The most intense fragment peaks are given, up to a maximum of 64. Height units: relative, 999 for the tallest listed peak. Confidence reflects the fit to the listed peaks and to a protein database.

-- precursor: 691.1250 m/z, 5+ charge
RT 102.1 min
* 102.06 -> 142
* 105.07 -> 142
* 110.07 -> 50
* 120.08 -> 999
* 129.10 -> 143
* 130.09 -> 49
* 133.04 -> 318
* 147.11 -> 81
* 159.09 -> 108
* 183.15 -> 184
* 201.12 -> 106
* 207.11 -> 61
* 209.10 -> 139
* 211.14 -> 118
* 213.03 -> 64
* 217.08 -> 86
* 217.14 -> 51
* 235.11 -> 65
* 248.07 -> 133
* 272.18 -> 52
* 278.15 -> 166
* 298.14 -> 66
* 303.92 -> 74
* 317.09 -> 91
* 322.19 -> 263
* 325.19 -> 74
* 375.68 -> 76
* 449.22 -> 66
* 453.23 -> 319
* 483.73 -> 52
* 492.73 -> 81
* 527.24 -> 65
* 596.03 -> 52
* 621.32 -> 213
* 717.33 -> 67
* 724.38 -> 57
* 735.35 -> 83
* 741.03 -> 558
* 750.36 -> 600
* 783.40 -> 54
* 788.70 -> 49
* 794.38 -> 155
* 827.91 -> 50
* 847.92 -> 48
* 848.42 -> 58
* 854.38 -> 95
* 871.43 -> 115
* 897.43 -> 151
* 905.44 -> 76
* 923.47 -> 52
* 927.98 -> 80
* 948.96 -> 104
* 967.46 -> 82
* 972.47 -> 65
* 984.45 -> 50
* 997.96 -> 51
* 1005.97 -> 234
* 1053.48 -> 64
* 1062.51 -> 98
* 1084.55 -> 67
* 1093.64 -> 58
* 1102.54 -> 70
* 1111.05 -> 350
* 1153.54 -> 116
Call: AHIMPAEFSSC[Carbamidomethyl]PLNSDEAVNKWLHFYEMK
Reliability: very high
Elemental formula: C155H227N39O45S3 | Precursor error: +1.5 ppm | Cleavages seen: 20 of 28 | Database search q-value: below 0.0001
Identified fragments: imm(E) 102.06 | imm(H) 110.07 | imm(F) 120.08 | y1-H2O 129.10 | y1-NH3 130.09 | imm(C(cam)) 133.04 | y1 147.11 | imm(W) 159.09 | internal PL-CO 183.15 | internal FS-CO 207.11 | b2 209.10 | internal PL 211.14 | internal FS 235.11 | internal SC[Carbamidomethyl] 248.07 | y2 278.15 | internal PAE 298.14 | b3 322.19 | internal PLN 325.19 | b7(2+) 375.68 | b8(2+) 449.22 | b4 453.23 | b9-H2O(2+) 483.73 | b9(2+) 492.73 | b10-H2O(2+) 527.24 | b6 621.32 | y5 717.33 | y18(3+) 741.03 | b7 750.36 | y12(2+) 783.40 | y19(3+) 794.38 | y13(2+) 847.92 | b8 897.43 | y14(2+) 905.44 | y15(2+) 948.96 | y7 967.46 | b9 984.45 | y16(2+) 1005.97 | b10-H2O 1053.48 | y17(2+) 1062.51 | y18-NH3(2+) 1102.54 | y18(2+) 1111.05 | y8 1153.54

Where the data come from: The sample under study is from Mus musculus. Sample conditions: genotype: wild type; health: healthy. Cleavage enzyme: trypsin. Acquired on Q Exactive HF-X with HCD.